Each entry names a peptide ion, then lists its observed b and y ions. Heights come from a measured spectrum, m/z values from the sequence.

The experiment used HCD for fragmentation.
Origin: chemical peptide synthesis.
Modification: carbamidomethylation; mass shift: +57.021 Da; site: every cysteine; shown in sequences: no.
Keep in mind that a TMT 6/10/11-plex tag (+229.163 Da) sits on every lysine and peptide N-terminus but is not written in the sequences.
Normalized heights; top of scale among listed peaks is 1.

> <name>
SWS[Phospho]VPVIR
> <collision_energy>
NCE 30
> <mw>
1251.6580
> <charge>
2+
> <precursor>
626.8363
Peak m/z;abundance;assignment
175.119;0.68;y1
288.203;0.13;y2
317.202;0.20;b1
484.324;1.00;y4
503.282;0.10;b2
583.393;0.78;y5
769.348;0.09;b4
965.469;0.12;b6
1078.554;0.09;b7

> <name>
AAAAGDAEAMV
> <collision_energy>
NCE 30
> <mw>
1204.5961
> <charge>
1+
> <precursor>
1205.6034
Peak m/z;abundance;assignment
301.207;0.24;b1
372.244;0.31;b2
443.282;0.43;b3
514.319;0.37;b4
571.340;0.12;b5
686.367;1.00;b6
757.404;0.33;b7
886.447;0.79;b8
957.484;0.55;b9
1088.524;0.28;b10

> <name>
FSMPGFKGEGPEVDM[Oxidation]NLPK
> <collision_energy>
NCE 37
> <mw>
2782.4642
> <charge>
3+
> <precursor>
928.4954
Peak m/z;abundance;assignment
237.168;0.01;y2^2+
376.276;0.11;y1
377.239;0.19;b1
464.271;0.29;b2
473.328;1.00;y2
586.413;0.09;y3
595.311;0.25;b3
627.359;0.09;b7^2+
655.870;0.04;b8^2+
692.364;0.01;b4
700.456;0.06;y4
720.391;0.19;b9^2+
748.902;0.09;b10^2+
797.429;0.01;b11^2+
847.491;0.03;y5
861.950;0.14;b12^2+
896.454;0.04;b6
911.484;0.06;b13^2+
968.998;0.15;b14^2+
1042.515;0.01;b15^2+
1095.088;0.01;y16^2+
1253.712;0.02;b7
1439.776;0.02;b9

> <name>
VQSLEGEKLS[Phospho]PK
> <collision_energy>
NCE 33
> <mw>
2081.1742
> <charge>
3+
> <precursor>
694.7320
Peak m/z;abundance;assignment
329.239;0.19;b1
376.276;0.08;y1
457.297;0.06;b2
473.328;1.00;y2
544.329;0.04;b3
555.838;0.04;y5^2+
640.327;0.03;y3
648.870;0.06;y7^2+
657.413;0.08;b4
665.393;0.20;b8^2+
721.935;0.15;b9^2+
753.411;0.01;y4
786.456;0.07;b5
813.449;0.02;y10^2+
843.477;0.01;b6
877.479;0.01;y11^2+
972.520;0.03;b7

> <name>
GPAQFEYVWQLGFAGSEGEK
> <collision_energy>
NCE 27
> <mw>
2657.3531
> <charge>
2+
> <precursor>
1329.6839
Peak m/z;abundance;assignment
287.192;0.25;b1
376.276;0.75;y1
455.282;0.12;b3
562.340;0.75;y3
583.340;0.50;b4
691.382;0.12;y4
730.409;0.25;b5
778.414;0.25;y5
835.436;0.75;y6
859.451;0.62;b6
906.473;0.50;y7
1022.514;0.38;b7
1053.541;0.25;y8
1110.563;1.00;y9
1121.583;1.00;b8
1223.647;0.62;y10
1307.662;0.50;b9
1351.706;0.38;y11
1435.721;0.38;b10
1537.785;0.50;y12
1548.805;0.38;b11

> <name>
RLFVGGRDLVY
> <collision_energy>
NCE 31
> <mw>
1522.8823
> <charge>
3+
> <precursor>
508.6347
Peak m/z;abundance;assignment
182.081;0.85;y1
193.639;0.27;b1^2+
250.181;0.08;b2^2+
281.150;0.15;y2
323.716;0.12;b3^2+
373.250;0.04;b4^2+
401.760;0.04;b5^2+
430.271;0.08;b6^2+
565.835;0.38;b8^2+
622.377;0.31;b9^2+
646.424;0.08;b3
671.911;0.46;b10^2+
722.383;0.08;y6
779.405;1.00;y7
878.473;0.35;y8
1025.542;0.19;y9
1138.625;0.08;y10

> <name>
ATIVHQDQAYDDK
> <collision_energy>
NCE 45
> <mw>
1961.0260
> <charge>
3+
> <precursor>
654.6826
Peak m/z;abundance;assignment
301.207;0.18;b1
376.276;0.36;y1
402.255;0.74;b2
440.266;0.05;b6^2+
491.303;0.21;y2
497.780;0.14;b7^2+
515.339;1.00;b3
561.809;0.01;b8^2+
606.330;0.15;y3
614.407;0.82;b4
751.466;0.06;b5
769.393;0.09;y4
840.430;0.06;y5
968.489;0.01;y6
994.552;0.01;b7
1083.516;0.02;y7

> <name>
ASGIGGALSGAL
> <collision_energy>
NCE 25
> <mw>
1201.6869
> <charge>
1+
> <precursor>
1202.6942
Peak m/z;abundance;assignment
301.207;0.14;b1
388.239;0.14;b2
445.261;0.12;b3
460.277;0.03;y5
558.345;0.64;b4
615.366;0.21;b5
645.357;0.05;y8
672.388;0.19;b6
743.425;0.64;b7
758.441;0.02;y9
815.462;0.05;y10
856.509;1.00;b8
902.494;0.15;y11
943.541;0.72;b9
1000.562;0.33;b10
1071.600;0.88;b11

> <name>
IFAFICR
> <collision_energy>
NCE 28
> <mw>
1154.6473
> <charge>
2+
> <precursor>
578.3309
Peak m/z;abundance;assignment
175.119;0.96;y1
343.254;1.00;b1
448.234;0.09;y3
490.323;0.30;b2
561.360;0.50;b3
595.302;0.21;y4
666.339;0.24;y5
708.428;0.74;b4
813.408;0.94;y6
821.512;0.73;b5
981.543;0.25;b6